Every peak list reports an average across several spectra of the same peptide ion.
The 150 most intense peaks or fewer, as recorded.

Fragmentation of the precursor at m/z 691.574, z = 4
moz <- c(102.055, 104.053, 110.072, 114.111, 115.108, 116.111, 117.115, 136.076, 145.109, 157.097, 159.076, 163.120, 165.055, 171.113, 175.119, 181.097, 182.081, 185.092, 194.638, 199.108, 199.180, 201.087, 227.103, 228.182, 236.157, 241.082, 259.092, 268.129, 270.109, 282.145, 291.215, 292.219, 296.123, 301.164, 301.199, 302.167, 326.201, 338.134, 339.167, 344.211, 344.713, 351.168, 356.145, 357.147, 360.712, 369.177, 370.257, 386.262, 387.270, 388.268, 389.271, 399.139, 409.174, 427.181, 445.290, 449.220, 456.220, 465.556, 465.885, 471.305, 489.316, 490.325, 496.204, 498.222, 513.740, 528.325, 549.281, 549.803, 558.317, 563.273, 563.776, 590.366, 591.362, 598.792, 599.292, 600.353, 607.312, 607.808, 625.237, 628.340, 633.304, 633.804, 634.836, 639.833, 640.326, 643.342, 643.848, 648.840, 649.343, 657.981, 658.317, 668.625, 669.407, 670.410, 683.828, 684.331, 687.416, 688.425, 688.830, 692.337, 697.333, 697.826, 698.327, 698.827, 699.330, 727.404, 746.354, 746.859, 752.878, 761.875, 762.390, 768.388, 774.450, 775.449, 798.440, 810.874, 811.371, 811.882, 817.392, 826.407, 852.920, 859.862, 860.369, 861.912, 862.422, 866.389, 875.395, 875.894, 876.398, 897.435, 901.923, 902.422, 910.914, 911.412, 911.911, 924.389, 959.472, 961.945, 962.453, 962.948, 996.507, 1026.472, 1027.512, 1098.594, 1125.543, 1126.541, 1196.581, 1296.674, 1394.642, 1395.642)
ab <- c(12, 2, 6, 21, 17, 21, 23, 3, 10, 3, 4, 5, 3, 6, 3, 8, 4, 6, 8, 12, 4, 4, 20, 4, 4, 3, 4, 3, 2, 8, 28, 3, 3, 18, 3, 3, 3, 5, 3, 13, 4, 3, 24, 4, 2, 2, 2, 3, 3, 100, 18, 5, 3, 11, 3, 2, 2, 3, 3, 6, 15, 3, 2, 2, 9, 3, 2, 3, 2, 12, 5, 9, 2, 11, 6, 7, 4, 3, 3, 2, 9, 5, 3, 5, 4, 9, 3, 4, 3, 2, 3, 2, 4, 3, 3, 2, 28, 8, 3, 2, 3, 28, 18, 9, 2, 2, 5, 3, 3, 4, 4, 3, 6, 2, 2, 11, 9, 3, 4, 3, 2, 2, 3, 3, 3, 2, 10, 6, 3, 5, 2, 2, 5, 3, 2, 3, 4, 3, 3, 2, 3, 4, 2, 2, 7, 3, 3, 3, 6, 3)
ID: [+144.1021]-SS[+79.9663]PK[+144.1021]EEVAS[+79.9663]EPEEAASPTTPK[+144.1021]
Confidence: 0.85
Close rivals: [+144.1021]-S[+79.9663]SPK[+144.1021]EEVAS[+79.9663]EPEEAASPTTPK[+144.1021] (0.10)
Modified residues: an iTRAQ 4-plex tag on the N-terminus, phosphorylation on S2, an iTRAQ 4-plex tag on K4, phosphorylation on S9 and an iTRAQ 4-plex tag on K21
Molecular formula: C103[13C]9H185N26[15N]3O47P2
Cleavages seen: 14 of 20
Species: Mus musculus
Peak annotations (top candidate): 102.055 immonium E; 114.111 tag reporter; 115.108 tag reporter; 116.111 tag reporter; 117.115 tag reporter; 145.109 whole tag; 157.097 internal SP-CO; 159.076 internal AS; 171.113 internal VA; 181.097 internal PT-H2O; 185.092 internal SP; 194.638 y2^2; 199.108 internal PT; 201.087 internal EA; 227.103 internal EP; 236.157 y3-H2O^2; 241.082 internal EE-H2O; 259.092 internal EE; 291.215 y1; 292.219 y1 13C; 301.164 b2-H3PO4; 302.167 b2-H3PO4 13C; 338.134 internal EPE-H2O; 344.211 y5^2; 344.713 y5^2 13C; 356.145 internal EPE; 357.147 internal EPE 13C; 370.257 y2-H2O; 388.268 y2; 389.271 y2 13C; 399.139 b2; 427.181 internal PEEA; 449.220 b5^2; 471.305 y3-H2O; 489.316 y3; 490.325 y3 13C; 498.222 internal PEEAA; 513.740 b6^2; 549.803 b8-H3PO4^2; 563.273 b7^2; 563.776 b7^2 13C; 590.366 y4; 591.362 y4 13C; 598.792 b8^2; 599.292 b8^2 13C; 628.340 internal PK[+144.1021]EE; 633.304 b9-H3PO4^2; 633.804 b9-H3PO4^2 13C; 669.407 y5-H2O; 670.410 y5-H2O 13C; 687.416 y5; 688.425 y5 13C; 697.826 b10-H3PO4^2; 698.327 b10-H3PO4^2 13C; 698.827 b10-H3PO4^2 13C2; 699.330 b10-H3PO4^2 13C3; 727.404 internal PK[+144.1021]EEV; 746.354 b11-H3PO4^2; 746.859 b11-H3PO4^2 13C; 768.388 b4; 774.450 y6; 775.449 y6 13C; 798.440 internal PK[+144.1021]EEVA; 810.874 b12-H3PO4^2; 811.371 b12-H3PO4^2 13C; 811.882 b12-H3PO4^2 13C2; 859.862 b12^2; 860.369 b12^2 13C; 875.395 b13-H3PO4^2; 875.894 b13-H3PO4^2 13C; 876.398 b13-H3PO4^2 13C2; 897.435 b5; 910.914 b14-H3PO4^2; 911.412 b14-H3PO4^2 13C; 911.911 b14-H3PO4^2 13C2; 924.389 b13^2; 1026.472 b6; 1098.594 b8-H3PO4; 1125.543 b7; 1126.541 b7 13C; 1196.581 b8; 1394.642 b10-H3PO4; 1395.642 b10-H3PO4 13C

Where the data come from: Organism: Mus musculus. Precursor fragmentation: HCD.